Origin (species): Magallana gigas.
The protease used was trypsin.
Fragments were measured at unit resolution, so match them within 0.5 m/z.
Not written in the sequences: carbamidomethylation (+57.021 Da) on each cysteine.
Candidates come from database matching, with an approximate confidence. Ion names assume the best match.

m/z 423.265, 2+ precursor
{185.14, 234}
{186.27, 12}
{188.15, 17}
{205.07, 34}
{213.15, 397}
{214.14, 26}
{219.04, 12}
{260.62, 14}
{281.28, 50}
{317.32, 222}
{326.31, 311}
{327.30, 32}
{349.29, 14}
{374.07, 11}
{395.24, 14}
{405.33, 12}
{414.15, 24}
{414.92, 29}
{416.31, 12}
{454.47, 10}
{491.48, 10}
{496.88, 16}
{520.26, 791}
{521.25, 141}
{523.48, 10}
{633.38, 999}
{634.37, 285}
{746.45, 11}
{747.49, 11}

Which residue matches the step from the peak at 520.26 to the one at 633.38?
Here the gap is 113.12, a match for leucine or isoleucine (L/I) with its residue mass of 113.08.

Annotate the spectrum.
520.26,y4
633.38,y5 +L
317.32,y5++
213.15,b2 +VI
326.31,b3 +L
185.14,a2
414.15,prec-H2O++
521.25,y4 isotope
634.37,y5 isotope

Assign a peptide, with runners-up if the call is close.
VILPFTR
Match confidence: very likely

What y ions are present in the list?
y4 and y5.